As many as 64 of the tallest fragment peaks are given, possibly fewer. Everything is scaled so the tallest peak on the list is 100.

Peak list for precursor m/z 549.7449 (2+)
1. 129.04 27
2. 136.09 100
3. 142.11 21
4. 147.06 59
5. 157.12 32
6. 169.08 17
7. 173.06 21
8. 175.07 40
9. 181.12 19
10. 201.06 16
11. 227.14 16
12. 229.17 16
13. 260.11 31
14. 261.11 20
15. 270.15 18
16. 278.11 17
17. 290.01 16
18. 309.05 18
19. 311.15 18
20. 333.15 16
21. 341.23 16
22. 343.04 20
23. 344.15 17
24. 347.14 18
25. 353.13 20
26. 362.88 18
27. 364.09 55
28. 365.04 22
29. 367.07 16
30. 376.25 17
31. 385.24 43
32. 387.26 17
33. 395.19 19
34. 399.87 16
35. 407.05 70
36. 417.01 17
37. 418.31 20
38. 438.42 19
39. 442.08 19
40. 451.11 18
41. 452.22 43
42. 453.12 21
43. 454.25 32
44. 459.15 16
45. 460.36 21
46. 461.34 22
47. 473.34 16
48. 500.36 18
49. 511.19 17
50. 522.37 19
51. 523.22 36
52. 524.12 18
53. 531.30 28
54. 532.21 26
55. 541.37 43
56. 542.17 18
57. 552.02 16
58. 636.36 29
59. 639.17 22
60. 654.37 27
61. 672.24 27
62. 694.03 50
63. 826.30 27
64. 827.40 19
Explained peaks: 385.24 (y3 +PIR) | 639.17 (y5 +SS(ph)) | 347.14 (b4) | 460.36 (b5 +L) | 270.15 (y2-H2O) | 454.25 (y4-H3PO4) | 654.37 (y6-H3PO4) | 442.08 (b5-H2O) | 147.06 (a2) | 157.12 (y1-H2O or b2-H2O) | 175.07 (y1 or b2) | 826.30 (b9-H3PO4 or y8-H3PO4)
Peptide: SSGDLSS(ph)PIR, probability 0.95
Formula: C41H72N13O20P
Precursor error: -0.2 ppm
Protein's organism: Mus musculus
Order not fixed by the main ion series: S1-D4, S6-S7, P8-R10

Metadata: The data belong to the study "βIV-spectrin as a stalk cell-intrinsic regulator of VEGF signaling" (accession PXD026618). Sample species: Mus musculus. Recorded for this sample: material: endothelial cells; extract: phosphopeptide enrichment, Fe-NTA. MS/MS acquired on Orbitrap Fusion Lumos. Fragment masses are of low resolution, good to about 0.5 m/z.